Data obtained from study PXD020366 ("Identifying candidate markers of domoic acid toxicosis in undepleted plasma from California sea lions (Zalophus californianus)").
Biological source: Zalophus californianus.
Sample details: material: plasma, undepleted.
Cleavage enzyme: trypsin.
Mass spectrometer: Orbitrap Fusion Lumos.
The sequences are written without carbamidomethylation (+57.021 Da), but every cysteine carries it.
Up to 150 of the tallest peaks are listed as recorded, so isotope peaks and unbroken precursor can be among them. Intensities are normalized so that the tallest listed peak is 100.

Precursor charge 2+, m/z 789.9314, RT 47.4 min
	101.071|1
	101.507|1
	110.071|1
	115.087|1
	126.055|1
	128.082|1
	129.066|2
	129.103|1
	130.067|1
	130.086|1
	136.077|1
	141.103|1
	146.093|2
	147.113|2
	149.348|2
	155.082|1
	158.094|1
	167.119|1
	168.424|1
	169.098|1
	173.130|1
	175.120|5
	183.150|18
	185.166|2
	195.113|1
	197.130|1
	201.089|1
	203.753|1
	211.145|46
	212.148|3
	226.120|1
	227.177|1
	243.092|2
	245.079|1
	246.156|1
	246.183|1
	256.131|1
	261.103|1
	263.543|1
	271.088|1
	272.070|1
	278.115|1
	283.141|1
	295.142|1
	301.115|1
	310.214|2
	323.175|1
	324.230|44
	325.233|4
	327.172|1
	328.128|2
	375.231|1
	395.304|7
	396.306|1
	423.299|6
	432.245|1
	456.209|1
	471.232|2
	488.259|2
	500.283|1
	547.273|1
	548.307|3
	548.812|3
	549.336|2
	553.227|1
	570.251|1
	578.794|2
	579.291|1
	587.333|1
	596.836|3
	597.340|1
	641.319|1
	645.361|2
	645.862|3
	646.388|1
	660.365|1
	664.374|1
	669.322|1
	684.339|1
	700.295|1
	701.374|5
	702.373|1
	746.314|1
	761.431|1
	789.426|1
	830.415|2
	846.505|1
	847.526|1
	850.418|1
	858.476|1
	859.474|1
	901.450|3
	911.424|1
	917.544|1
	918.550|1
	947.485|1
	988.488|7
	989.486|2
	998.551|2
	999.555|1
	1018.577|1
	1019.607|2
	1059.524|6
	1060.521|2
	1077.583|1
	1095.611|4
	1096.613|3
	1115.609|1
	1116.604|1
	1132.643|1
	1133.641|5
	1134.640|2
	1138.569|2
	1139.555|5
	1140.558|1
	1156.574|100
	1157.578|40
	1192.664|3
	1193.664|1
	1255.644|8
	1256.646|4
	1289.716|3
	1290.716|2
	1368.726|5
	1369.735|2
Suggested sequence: PLLVPASAENVNQAR
Probability correct: 99%
Chemical formula: C68H115N21O22 | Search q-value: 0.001 | Order taken from the database: P1-L2, N12-Q13
Explained peaks: imm(Q) at 101.071 | PA-CO internal at 141.103 | y1-NH3 at 158.094 | PA internal at 169.098 | y1 at 175.120 | a2 at 183.150 | VP internal at 197.130 | AE internal at 201.089 | b2 at 211.145 | b2 iso1 at 212.148 | LL internal at 227.177 | y2 at 246.156 | PAS internal at 256.131 | LVP internal at 310.214 | b3 at 324.230 | b3 iso1 at 325.233 | a4 at 395.304 | a4 iso1 at 396.306 | b4 at 423.299 | PASAE internal at 456.209 | y4-NH3 at 471.232 | y4 at 488.259 | PASAEN internal at 570.251 | y11++ at 578.794 | y11++ iso1 at 579.291 | y5 at 587.333 | y6-NH3 at 684.339 | y6 at 701.374 | y6 iso1 at 702.373 | y7 at 830.415 | y8 at 901.450 | y9 at 988.488 | y9 iso1 at 989.486 | y10 at 1059.524 | y10 iso1 at 1060.521 | y11-H2O at 1138.569 | y11-NH3 at 1139.555 | y11-NH3 iso1 at 1140.558 | y11 at 1156.574 | y11 iso1 at 1157.578 | y12 at 1255.644 | y12 iso1 at 1256.646 | y13 at 1368.726 | y13 iso1 at 1369.735